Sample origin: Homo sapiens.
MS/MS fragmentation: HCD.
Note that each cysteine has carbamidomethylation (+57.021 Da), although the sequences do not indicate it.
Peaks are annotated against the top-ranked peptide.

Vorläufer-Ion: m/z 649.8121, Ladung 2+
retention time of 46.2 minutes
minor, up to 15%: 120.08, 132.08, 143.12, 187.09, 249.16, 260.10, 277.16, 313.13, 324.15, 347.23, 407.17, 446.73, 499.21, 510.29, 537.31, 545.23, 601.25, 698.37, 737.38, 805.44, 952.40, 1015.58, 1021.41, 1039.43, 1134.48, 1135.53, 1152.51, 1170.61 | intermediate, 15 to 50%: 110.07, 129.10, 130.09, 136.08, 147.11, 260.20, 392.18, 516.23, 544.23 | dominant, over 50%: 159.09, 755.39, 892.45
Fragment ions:
| m/z | ion |
|---|---|
| 147.11 | y1+ +K |
| 260.20 | y2+ +L |
| 347.23 | y3+ +S |
| 510.29 | y4+ +Y |
| 698.37 | y6+ +ST |
| 755.39 | y7+ +G |
| 892.45 | y8+ +H |
| 446.73 | y8++ |
| 407.17 | b3+ +YGW |
| 544.23 | b4+ +H |
| 601.25 | b5+ +G |
| 952.40 | b8+ +STY |
| 1039.43 | b9+ +S |
| 1152.51 | b10+ +L |
| 129.10 | y1-H2O+ |
| 130.09 | y1-NH3+ |
| 737.38 | y7-H2O+ |
| 1021.41 | b9-H2O+ |
| 516.23 | a4+ |
| 324.15 | internal WH |
| 110.07 | immonium H |
| 136.08 | immonium Y |
| 159.09 | immonium W |
Assignment: YGWHGSTYSLK (confidence 0.99)
Molecular formula: C61H83N15O17; Monoisotopic mass: 1297.6091 Da; Error: +0.4 ppm; Cleavages seen: 7 of 10; Organism: Homo sapiens